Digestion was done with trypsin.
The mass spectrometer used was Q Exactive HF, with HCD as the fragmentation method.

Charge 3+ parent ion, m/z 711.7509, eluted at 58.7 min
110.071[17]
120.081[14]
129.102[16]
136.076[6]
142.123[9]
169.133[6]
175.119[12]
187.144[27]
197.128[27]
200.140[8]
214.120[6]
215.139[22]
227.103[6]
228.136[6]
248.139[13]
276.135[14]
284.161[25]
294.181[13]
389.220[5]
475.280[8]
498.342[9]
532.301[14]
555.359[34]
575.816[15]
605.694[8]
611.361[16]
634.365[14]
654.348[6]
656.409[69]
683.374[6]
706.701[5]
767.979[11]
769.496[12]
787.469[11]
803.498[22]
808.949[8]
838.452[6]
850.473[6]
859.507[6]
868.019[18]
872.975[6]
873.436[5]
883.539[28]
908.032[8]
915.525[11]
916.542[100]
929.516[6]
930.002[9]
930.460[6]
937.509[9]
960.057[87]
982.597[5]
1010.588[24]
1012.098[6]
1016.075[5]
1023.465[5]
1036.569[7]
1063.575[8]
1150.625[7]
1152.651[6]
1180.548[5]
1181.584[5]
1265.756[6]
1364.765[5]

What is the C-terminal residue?
Arginine, written R.

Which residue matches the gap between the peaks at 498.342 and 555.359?
Observed 57.017, residue mass 57.021, matched to glycine (G).

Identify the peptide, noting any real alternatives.
LTSPEALRPSVVNITGPLIR (confidence 0.99)

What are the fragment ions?
m/z 175.12: y1
m/z 187.14: a2
m/z 197.13: b2-H2O
m/z 200.14: int(NI-CO)
m/z 214.12: int(VN)
m/z 215.14: b2
m/z 227.10: int(PE)
m/z 228.14: int(NI)
m/z 284.16: b3-H2O
m/z 498.34: y4
m/z 555.36: y5
m/z 611.36: y17^3+
m/z 656.41: y6
m/z 767.98: y14^2+
m/z 769.50: y7
m/z 803.50: y15^2+
m/z 850.47: b8-H2O
m/z 859.51: y16-NH3^2+
m/z 868.02: y16^2+
m/z 883.54: y8
m/z 908.03: y17-NH3^2+
m/z 916.54: y17^2+
m/z 960.06: y18^2+
m/z 982.60: y9
m/z 1010.59: y19^2+
m/z 1265.76: y12
m/z 1364.77: b13